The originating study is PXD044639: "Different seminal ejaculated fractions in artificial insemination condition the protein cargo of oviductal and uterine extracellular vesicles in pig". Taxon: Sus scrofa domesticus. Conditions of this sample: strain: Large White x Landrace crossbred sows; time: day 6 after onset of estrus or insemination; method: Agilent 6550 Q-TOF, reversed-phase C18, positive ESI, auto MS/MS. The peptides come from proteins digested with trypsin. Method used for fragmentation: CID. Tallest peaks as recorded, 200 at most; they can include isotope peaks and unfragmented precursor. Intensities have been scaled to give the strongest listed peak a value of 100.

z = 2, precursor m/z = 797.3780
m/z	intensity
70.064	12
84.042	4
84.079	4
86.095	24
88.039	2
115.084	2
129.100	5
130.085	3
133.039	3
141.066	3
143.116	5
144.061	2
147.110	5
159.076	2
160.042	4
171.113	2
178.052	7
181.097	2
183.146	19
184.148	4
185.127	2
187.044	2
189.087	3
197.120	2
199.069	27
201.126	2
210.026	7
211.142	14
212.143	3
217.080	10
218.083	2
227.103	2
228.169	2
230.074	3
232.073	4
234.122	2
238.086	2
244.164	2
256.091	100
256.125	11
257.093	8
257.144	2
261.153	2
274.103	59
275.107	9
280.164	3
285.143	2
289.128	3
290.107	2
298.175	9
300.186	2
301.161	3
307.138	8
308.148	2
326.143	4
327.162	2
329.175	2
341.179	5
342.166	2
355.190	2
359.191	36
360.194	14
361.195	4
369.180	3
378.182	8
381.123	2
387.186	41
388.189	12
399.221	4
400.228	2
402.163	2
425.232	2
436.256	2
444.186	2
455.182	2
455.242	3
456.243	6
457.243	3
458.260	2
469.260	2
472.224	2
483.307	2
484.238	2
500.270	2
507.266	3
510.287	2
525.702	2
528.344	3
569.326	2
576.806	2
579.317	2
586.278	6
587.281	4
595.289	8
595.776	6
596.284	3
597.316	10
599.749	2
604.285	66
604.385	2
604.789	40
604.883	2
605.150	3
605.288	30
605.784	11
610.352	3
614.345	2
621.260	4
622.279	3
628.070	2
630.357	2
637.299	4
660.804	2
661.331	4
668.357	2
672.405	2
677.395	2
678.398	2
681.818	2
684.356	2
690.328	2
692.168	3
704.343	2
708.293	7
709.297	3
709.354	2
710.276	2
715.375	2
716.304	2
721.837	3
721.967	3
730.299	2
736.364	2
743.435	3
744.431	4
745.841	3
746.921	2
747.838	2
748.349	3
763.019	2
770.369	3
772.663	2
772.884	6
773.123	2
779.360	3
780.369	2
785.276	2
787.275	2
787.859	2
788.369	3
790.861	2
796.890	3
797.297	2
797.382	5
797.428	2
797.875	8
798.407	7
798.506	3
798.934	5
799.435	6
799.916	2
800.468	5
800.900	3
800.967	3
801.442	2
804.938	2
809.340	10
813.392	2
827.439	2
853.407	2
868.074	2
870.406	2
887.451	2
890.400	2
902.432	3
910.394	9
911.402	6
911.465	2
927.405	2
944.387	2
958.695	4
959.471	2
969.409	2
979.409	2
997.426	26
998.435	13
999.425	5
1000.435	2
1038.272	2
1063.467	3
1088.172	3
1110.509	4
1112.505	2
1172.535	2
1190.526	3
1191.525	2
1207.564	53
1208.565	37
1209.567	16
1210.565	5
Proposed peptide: DTGLPLSTTSNEAC(+57.02)K
Reliability: 0.99
PTMs: carbamidomethylation on C14 | Elemental formula: C64H108N18O27S | Precursor error: +3.9 ppm | Share of listed intensity explained: 68% | Backbone bonds with an ion: 12 of 14 | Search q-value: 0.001 | Order taken from the database: D1-T2, N11-E12
Identified fragments: b_3-H2O = 256.091; y_11++ = 604.285; b_3 = 274.103; y_11 = 1207.564; b_4 = 387.186; y_11++ isotope = 604.789; y_11 isotope = 1208.565; a_4 = 359.191; y_11++ 2nd isotope = 605.288; b_2-H2O = 199.069; y_9 = 997.426; imm. L/I = 86.095; y_11 2nd isotope = 1209.567; int. LP = 211.142; a_4 isotope = 360.194; y_9 isotope = 998.435; imm. P = 70.064; b_4 isotope = 388.189; y_11++ 3rd isotope = 605.784; y_7 = 809.340; b_2 = 217.080; b_6 = 597.316; y_8 = 910.394; int. PLS = 298.175; b_3 isotope = 275.107; y_3 = 378.182; b_3-H2O isotope = 257.093; y_2 = 307.138; y_11-H2O++ = 595.289; y_6 = 708.293; a_5 = 456.243; y_11-NH3++ = 595.776; y_8 isotope = 911.402; y_1 = 147.110; int. GL-CO = 143.116; y_11 3rd isotope = 1210.565; a_4 2nd isotope = 361.195; int. PLST = 399.221; y_10 = 1110.509; y_5 = 621.260; int. AC(+57.02) = 232.073; a_2 = 189.087; p-H2O++ = 788.369; int. TG-H2O = 141.066; int. LP isotope = 212.143; b_4-H2O = 369.180; a_5 isotope = 457.243; y_11-NH3 = 1190.526; int. PLS-H2O = 280.164; y_1-NH3 = 130.085; y_6 isotope = 709.297; int. TG = 159.076; b_2 isotope = 218.083; b_6-H2O = 579.317; y_11-NH3 isotope = 1191.525; int. PLSTT = 500.270; y_9-H2O = 979.409; int. GL = 171.113; a_6 = 569.326; b_7 = 684.356; a_1 = 88.039; int. PLST isotope = 400.228; b_5 = 484.238; int. SNEA = 402.163